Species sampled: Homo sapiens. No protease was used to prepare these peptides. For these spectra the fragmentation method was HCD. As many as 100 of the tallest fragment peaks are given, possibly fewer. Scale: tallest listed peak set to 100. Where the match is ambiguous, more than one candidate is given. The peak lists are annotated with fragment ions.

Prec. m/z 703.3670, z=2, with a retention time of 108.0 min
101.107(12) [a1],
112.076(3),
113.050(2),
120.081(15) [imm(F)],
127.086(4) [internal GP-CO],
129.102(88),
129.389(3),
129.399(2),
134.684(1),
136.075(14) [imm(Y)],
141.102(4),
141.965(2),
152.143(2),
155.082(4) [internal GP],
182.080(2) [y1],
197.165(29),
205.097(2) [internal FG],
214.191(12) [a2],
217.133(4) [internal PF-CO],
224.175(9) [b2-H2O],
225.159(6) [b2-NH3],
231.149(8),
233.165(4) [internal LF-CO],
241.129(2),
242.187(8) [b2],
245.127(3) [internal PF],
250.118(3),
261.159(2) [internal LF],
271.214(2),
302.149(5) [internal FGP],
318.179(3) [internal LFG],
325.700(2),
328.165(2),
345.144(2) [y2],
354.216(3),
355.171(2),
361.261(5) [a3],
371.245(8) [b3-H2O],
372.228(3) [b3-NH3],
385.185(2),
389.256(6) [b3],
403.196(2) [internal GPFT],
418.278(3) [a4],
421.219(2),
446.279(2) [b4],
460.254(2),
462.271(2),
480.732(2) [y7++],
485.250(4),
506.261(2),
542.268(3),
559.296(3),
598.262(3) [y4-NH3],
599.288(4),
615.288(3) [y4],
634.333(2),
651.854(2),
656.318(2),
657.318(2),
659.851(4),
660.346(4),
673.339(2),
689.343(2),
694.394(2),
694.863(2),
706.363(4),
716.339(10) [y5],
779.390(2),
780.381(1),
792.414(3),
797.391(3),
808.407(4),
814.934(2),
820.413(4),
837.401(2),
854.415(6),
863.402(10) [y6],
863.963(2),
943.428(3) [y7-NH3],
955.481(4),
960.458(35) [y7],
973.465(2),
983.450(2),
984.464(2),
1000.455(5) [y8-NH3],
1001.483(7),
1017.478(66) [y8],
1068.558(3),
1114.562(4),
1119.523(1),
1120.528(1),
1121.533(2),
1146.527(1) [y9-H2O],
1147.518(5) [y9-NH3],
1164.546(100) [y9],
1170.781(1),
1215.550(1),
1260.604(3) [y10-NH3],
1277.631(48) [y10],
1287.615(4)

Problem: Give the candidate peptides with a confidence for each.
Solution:
#1 KLFGPFTRNYY, confident, 99%

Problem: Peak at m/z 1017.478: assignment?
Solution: The ion y8 gives the peak at m/z 1017.478; it corresponds to the last 8 residues (GPFTRNYY), charge 1+.